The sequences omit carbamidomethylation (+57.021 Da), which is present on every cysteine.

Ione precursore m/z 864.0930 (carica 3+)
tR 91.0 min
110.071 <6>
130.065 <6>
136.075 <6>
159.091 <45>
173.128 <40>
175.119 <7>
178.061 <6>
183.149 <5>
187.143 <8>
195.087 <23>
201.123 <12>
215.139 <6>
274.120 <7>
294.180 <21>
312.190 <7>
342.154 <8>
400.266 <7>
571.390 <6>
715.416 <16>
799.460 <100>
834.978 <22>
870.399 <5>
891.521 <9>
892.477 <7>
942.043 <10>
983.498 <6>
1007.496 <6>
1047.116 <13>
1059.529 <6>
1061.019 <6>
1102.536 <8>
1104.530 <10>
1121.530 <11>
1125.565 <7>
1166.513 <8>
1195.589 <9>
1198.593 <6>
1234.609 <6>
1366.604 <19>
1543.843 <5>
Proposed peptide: GHFAELSQLLEMLNDSQYNPKR
ID confidence: good, 90%
Next best: n/a
Mods: none
Molecular formula: C113H176N32O36S
Precursor error: -2.9 ppm
Intensity explained: 20%
Bond coverage: 10 of 21
Taxon: Homo sapiens
Measured neutral mass: 2589.257 Da
Stretches of unproven order: G1-H2, A4-Q8, L10-M12, S16-N19, P20-K21
Peak annotations:
110.071 <6> <imm(H)>
130.065 <6> <unknown>
136.075 <6> <imm(Y)>
159.091 <45> <unknown>
173.128 <40> <unknown>
175.119 <7> <y1>
178.061 <6> <unknown>
183.149 <5> <unknown>
187.143 <8> <unknown>
195.087 <23> <b2>
201.123 <12> <unknown>
215.139 <6> <unknown>
274.120 <7> <unknown>
294.180 <21> <unknown>
312.190 <7> <unknown>
342.154 <8> <b3>
400.266 <7> <y3>
571.390 <6> <unknown>
715.416 <16> <unknown>
799.460 <100> <unknown>
834.978 <22> <unknown>
870.399 <5> <b8>
891.521 <9> <unknown>
892.477 <7> <y7>
942.043 <10> <unknown>
983.498 <6> <b9>
1007.496 <6> <y8>
1047.116 <13> <unknown>
1059.529 <6> <unknown>
1061.019 <6> <unknown>
1102.536 <8> <unknown>
1104.530 <10> <unknown>
1121.530 <11> <y9>
1125.565 <7> <unknown>
1166.513 <8> <unknown>
1195.589 <9> <unknown>
1198.593 <6> <y20++>
1234.609 <6> <y10>
1366.604 <19> <unknown>
1543.843 <5> <unknown>

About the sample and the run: Taxon: Homo sapiens. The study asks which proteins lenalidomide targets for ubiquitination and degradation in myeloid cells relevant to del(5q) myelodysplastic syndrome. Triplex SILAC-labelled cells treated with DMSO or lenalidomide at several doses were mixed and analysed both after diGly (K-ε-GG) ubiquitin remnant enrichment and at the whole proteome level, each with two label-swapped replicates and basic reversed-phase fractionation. Conditions of this sample: extract: whole proteome; method: triplex SILAC (light/medium/heavy), basic reversed-phase fractionation, Q Exactive; silac mix: light lenalidomide 1 uM, medium lenalidomide 10 uM, heavy DMSO; fraction: 07. The proteins were cleaved with trypsin. Fragmentation by HCD.